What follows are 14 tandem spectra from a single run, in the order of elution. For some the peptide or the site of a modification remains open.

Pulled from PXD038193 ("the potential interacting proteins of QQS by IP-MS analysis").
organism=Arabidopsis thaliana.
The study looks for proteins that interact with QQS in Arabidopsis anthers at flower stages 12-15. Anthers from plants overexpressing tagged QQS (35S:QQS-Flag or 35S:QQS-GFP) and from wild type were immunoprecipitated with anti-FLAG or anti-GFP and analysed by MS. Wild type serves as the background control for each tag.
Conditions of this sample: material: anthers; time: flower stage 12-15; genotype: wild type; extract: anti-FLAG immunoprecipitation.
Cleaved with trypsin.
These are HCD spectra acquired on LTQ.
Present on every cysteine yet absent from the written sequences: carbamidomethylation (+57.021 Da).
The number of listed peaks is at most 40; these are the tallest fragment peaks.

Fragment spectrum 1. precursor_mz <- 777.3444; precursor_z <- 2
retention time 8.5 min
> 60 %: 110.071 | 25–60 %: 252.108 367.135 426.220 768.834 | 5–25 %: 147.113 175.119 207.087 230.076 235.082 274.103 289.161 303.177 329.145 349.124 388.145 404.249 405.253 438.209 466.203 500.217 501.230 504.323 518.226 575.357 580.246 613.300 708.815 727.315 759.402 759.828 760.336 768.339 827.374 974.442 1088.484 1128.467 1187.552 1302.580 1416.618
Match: HNDVNFGTQDHNR
Chance of being right: 0.99
Elemental formula: C63H92N24O23
Fragment assignments: 110.071: H immonium, 252.108: b2, 426.220: y3, 367.135: b3, 768.834: p-NH3²⁺, 827.374: y7, 1088.484: y9, 466.203: b4, 1302.580: y11, 175.119: y1, 974.442: y8, 1416.618: y12, 349.124: b3-H2O, 1187.552: y10, 768.339: p-H2O²⁺, 235.082: b2-NH3, 580.246: b5, 438.209: a4, 708.815: y12²⁺, 230.076: internal-ND, 289.161: y2, 1128.467: b10, 727.315: b6, 329.145: internal-NDV

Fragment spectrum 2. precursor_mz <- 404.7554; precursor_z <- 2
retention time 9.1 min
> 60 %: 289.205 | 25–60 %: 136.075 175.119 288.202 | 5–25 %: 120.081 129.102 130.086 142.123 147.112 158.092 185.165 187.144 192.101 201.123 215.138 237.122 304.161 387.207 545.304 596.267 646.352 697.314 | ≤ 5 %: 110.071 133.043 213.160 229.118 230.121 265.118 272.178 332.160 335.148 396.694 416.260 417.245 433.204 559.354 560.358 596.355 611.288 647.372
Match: LVLQAHK
Chance of being right: 0.40
Alternatives: IVLQAHK (0.40); something else (0.20)
The I/L forms fit the peaks equally well.
Fragment assignments for the leading candidate: 147.112: y1, 185.165: a2, 129.102: y1-H2O, 130.086: y1-NH3, 110.071: H immonium, 596.355: y5, 213.160: b2

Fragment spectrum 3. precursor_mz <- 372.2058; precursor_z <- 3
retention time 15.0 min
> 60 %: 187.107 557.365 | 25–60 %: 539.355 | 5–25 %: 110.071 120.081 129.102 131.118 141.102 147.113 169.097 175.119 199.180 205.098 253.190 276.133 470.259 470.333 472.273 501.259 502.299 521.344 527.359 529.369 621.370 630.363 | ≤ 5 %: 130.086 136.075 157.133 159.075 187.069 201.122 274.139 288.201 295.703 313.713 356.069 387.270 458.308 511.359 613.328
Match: LSFHQVDLR
Chance of being right: 0.85
Alternatives: something else (0.15)
Elemental formula: C50H79N15O14
Fragment assignments: 502.299: y4, 175.119: y1, 110.071: H immonium, 120.081: F immonium, 630.363: y5, 501.259: y8²⁺, 288.201: y2, 613.328: y5-NH3, 201.122: b2

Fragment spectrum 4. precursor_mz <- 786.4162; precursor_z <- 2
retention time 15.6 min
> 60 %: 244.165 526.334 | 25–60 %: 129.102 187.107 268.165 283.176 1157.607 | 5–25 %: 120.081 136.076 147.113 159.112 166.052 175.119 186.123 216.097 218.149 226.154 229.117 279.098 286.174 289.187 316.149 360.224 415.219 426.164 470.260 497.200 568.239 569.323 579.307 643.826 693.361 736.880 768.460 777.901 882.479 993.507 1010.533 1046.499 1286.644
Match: VSVEFQNNQPGKPK
Chance of being right: 0.99
Elemental formula: C69H110N20O22
Fragment assignments: 244.165: y2, 526.334: y5, 268.165: b3-H2O, 129.102: y1-H2O, 283.176: internal-PGK, 187.107: b2, 1157.607: y10, 882.479: y8, 147.113: y1, 226.154: y2-H2O, 1010.533: y9, 415.219: b4, 159.112: a2, 316.149: internal-SVE, 1286.644: y11, 993.507: y9-NH3, 229.117: internal-VE, 693.361: y12²⁺, 579.307: y10²⁺, 120.081: F immonium, 643.826: y11²⁺, 736.880: y13²⁺, 186.123: internal-GK, 777.901: p-NH3²⁺, 1046.499: b9, 286.174: b3

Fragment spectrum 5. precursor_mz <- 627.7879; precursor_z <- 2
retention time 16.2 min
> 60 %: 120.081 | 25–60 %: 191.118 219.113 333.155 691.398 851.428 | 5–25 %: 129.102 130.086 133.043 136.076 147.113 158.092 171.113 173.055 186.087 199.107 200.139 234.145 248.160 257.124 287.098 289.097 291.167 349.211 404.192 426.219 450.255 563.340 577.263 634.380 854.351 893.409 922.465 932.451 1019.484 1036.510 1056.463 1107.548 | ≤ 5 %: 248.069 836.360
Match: TPYGLEEGCTK
Chance of being right: 0.99
Elemental formula: C53H83N13O20S
Fragment assignments: 136.076: Y immonium, 147.113: y1, 893.409: y8, 129.102: y1-H2O, 248.160: y2, 171.113: a2, 577.263: y10²⁺, 1056.463: y9, 133.043: C(cam) immonium, 199.107: b2, 130.086: y1-NH3

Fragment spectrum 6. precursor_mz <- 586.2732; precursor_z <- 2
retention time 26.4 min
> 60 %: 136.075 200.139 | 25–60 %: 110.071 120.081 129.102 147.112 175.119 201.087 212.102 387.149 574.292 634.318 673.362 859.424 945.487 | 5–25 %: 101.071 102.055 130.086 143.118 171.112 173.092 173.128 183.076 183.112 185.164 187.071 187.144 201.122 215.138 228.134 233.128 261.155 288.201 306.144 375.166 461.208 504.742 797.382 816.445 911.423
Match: YPNYPFENK
Chance of being right: 0.99
Elemental formula: C56H74N12O16
Fragment assignments: 136.075: Y immonium, 129.102: y1-H2O, 120.081: F immonium, 147.112: y1, 634.318: y5, 504.742: y8²⁺, 130.086: y1-NH3, 375.166: b3, 261.155: y2, 102.055: E immonium, 797.382: y6, 233.128: a2, 911.423: y7
Another precursor seems to contribute: EALGEVLNGDR, 2+, precursor 586.80. Ions: 175.119: y1, 201.087: b2, 461.208: y4, 574.292: y5, 673.362: y6, 859.424: y8

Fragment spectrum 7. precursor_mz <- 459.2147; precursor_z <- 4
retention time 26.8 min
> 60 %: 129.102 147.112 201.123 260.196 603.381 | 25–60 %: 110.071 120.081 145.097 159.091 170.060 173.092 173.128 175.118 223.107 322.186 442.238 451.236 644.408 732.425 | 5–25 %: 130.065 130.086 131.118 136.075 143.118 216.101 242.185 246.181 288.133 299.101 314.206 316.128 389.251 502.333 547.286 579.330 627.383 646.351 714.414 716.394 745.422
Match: CDKEEDLHATALEFR
Chance of being right: 0.60
Alternatives: something else (0.40)
Fragment assignments: 451.236: y3, 120.081: F immonium, 175.118: y1, 322.186: y2, 110.071: H immonium, 547.286: y4-NH3

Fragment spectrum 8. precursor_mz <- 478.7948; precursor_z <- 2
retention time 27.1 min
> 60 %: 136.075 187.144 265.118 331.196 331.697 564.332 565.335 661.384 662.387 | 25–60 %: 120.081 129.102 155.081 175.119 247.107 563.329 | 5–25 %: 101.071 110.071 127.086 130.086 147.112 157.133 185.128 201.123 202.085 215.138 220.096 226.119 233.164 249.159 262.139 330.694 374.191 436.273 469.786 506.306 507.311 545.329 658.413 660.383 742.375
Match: QAVIALVDK
Chance of being right: 0.90
Elemental formula: C43H77N11O13
Fragment assignments: 129.102: y1-H2O, 147.112: y1, 545.329: y5, 469.786: p-H2O²⁺, 262.139: y2, 130.086: y1-NH3, 101.071: a1, 658.413: y6

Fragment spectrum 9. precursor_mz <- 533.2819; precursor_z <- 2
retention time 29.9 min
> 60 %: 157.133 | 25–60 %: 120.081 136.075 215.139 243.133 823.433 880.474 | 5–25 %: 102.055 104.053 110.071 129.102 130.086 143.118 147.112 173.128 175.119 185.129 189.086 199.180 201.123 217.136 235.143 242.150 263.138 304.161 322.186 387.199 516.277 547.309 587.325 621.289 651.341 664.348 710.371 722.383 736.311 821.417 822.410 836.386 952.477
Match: LETAFESLR
Chance of being right: 0.99
Elemental formula: C47H76N12O16
Fragment assignments: 215.139: a2, 120.081: F immonium, 823.433: y7, 243.133: b2, 175.119: y1, 651.341: y5, 102.055: E immonium, 722.383: y6, 952.477: y8

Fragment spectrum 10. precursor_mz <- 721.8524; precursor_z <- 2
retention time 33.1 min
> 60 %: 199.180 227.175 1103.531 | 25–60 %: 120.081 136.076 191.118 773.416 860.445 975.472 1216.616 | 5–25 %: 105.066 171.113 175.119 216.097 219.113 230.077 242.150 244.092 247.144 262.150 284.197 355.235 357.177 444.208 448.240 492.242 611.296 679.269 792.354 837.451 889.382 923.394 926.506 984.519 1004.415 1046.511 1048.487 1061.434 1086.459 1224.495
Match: SQNEFTSIM(ox)LTR
Chance of being right: 0.90
Elemental formula: C60H99N17O22S
Fragment assignments: 120.081: F immonium, 216.097: b2, 175.119: y1, 837.451: y7, 984.519: y8
Another precursor seems to contribute: LILGADSPAITESR, 2+, precursor 721.90. Ions: 227.175: b2, 262.150: y2, 492.242: y4, 773.416: y7, 860.445: y8, 975.472: y9, 1046.511: y10, 1103.531: y11, 1216.616: y12

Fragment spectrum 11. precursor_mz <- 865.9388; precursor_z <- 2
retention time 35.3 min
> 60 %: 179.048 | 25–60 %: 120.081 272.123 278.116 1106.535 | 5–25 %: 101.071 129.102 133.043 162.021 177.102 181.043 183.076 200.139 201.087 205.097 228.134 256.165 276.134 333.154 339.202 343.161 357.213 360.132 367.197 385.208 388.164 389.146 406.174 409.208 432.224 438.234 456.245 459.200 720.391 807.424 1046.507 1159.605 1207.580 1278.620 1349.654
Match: CAQVLIDAGASVNAVDK
Chance of being right: 0.90
Elemental formula: C72H123N21O26S
Fragment assignments: 360.132: b3, 101.071: Q immonium, 133.043: a1, 459.200: b4, 1046.507: y11, 1159.605: y12, 129.102: y1-H2O

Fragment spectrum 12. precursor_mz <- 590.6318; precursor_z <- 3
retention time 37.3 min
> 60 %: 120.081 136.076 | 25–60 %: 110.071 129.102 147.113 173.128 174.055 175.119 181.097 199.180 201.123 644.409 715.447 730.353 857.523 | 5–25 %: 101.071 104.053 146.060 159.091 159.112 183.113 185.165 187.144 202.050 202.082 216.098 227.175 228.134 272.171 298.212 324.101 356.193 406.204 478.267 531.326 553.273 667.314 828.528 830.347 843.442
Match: IIYAGVNASDVNFSSGR
Chance of being right: 0.90
Elemental formula: C77H120N22O26
Fragment assignments: 136.076: Y immonium, 120.081: F immonium, 199.180: a2, 175.119: y1, 667.314: y6, 228.134: internal-AGV, 227.175: b2, 406.204: y4, 553.273: y5

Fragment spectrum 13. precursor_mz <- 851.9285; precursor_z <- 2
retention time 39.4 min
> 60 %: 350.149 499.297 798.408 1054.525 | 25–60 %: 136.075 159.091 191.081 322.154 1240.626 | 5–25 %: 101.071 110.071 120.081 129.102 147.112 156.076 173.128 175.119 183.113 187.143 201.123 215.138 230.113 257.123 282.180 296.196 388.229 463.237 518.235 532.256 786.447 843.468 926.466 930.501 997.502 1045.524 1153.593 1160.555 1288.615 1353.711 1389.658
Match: YWLSVGAQPSDPVQR
Chance of being right: 0.99
Elemental formula: C77H115N21O23
Fragment assignments: 499.297: y4, 350.149: b2, 798.408: y7, 1054.525: y10, 322.154: a2, 1240.626: y12, 136.075: Y immonium, 159.091: W immonium, 175.119: y1, 201.123: internal-LS, 532.256: b4-H2O, 1153.593: y11, 1353.711: y13, 926.466: y8, 997.502: y9, 463.237: b3, 183.113: internal-LS-H2O, 173.128: internal-LS-CO, 101.071: Q immonium, 257.123: internal-GAQ

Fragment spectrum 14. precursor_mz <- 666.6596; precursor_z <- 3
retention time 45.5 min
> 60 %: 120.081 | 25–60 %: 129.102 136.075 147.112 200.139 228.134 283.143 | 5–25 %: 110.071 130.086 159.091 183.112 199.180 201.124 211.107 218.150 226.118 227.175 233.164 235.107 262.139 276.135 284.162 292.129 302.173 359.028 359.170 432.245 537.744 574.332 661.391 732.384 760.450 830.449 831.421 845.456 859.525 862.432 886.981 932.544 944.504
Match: FYNELHSYLADAGVDGVK
Chance of being right: 0.60
Alternatives: something else (0.40)
Fragment assignments: 120.081: F immonium, 228.134: internal-AGV, 136.075: Y immonium, 129.102: y1-H2O, 283.143: a2, 147.112: y1, 110.071: H immonium, 831.421: y9, 944.504: y10, 130.086: y1-NH3